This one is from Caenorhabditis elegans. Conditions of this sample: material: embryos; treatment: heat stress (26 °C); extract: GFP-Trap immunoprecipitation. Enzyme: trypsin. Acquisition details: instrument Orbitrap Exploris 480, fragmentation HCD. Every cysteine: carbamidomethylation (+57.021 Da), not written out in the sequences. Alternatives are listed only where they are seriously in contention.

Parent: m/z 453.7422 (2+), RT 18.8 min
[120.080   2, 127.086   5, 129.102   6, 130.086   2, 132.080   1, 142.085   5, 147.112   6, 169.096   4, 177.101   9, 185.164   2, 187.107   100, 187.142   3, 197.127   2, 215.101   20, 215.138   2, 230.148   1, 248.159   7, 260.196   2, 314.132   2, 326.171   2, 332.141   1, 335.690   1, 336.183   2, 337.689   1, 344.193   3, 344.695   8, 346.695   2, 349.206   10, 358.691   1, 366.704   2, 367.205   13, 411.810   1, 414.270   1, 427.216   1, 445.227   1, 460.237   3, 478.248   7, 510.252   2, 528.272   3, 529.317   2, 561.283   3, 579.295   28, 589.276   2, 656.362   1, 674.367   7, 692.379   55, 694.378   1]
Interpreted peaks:
  147.112 y1 +K
  248.159 y2 +T
  349.206 y3 +T
  478.248 y4 +E
  579.295 y5 +T
  692.379 y6 +L
  346.695 y6++
  215.101 b2 +DV
  129.102 y1-H2O
  130.086 y1-NH3
  230.148 y2-H2O
  460.237 y4-H2O
  561.283 y5-H2O
  674.367 y6-H2O
  337.689 y6-H2O++
  187.107 a2
  445.227 prec-NH3++
  187.142 internal-LT-CO
  197.127 internal-LT-H2O
  215.138 internal-LT
  314.132 internal-TET-H2O
  332.141 internal-TET
Peptide call: DVLTETTK - confident, 99%
Chemical formula: C38H67N9O16
Error: -0.8 ppm
Matched intensity: 78%
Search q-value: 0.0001
Protein's organism: Caenorhabditis elegans
Precursor neutral mass: 905.470 Da
Residues whose order the peaks leave open: D1-V2